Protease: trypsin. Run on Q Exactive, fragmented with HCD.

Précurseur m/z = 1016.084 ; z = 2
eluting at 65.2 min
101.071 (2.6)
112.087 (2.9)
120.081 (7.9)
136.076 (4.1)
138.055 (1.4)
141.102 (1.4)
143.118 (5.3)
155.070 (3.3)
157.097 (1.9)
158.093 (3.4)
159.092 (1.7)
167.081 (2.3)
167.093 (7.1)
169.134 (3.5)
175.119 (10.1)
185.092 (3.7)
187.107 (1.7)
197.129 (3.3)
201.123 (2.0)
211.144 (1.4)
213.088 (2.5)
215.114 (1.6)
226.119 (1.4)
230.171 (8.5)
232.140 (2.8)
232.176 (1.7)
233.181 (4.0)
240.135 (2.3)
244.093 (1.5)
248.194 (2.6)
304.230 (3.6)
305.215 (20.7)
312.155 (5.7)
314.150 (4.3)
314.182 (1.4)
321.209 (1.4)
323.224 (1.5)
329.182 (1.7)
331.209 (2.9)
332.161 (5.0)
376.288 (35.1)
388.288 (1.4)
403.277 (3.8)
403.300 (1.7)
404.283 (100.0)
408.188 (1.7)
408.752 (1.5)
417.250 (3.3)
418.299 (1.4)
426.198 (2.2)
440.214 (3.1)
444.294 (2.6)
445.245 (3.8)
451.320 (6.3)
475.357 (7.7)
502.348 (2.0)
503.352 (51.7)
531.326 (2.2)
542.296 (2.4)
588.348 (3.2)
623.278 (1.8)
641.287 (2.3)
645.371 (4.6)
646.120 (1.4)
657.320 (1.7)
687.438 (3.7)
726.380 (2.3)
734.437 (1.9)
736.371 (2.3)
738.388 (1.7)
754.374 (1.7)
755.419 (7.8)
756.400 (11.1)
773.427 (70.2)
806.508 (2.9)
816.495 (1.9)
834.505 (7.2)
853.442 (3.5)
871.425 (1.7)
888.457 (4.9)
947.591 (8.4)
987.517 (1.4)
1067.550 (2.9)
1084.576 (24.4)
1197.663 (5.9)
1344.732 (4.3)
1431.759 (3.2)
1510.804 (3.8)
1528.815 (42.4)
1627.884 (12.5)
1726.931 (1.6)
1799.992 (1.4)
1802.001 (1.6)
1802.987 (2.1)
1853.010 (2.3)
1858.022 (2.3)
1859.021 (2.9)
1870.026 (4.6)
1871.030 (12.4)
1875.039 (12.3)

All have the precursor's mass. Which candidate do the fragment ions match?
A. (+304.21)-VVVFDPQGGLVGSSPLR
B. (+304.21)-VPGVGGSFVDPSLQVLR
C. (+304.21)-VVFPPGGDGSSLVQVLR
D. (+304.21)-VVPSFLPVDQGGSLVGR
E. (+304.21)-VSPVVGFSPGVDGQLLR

Option: D; peptide: (+304.21)-VVPSFLPVDQGGSLVGR.

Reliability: high, 99%
Fragment matches: 101.071 immonium Q; 112.087 immonium R-NH3; 120.081 immonium F; 157.097 int(VG); 158.093 y1-NH3; 167.081 int(PS-H2O); 169.134 int(VP-CO); 175.119 y1; 185.092 int(PS); 197.129 int(VP); 201.123 int(SL); 211.144 int(LP); 215.114 y2-NH3; 232.140 y2; 244.093 int(DQ); 305.215 tag ion; 312.155 int(PVD); 314.150 int(PSF-H2O); 314.182 y3-NH3; 331.209 y3; 332.161 int(PSF); 376.288 a1; 404.283 b1; 440.214 int(PVDQ); 444.294 y4; 445.245 int(PSFL); 475.357 a2; 503.352 b2; 531.326 y5; 542.296 int(PSFLP); 588.348 y6; 645.371 y7; 687.438 b4; 755.419 y8-H2O; 756.400 y8-NH3; 773.427 y8; 806.508 a5; 816.495 b5-H2O; 834.505 b5; 871.425 y9-NH3; 888.457 y9; 947.591 b6; 987.517 y10; 1067.550 y11-NH3; 1084.576 y11; 1197.663 y12; 1344.732 y13; 1431.759 y14; 1510.804 y15-H2O; 1528.815 y15; 1627.884 y16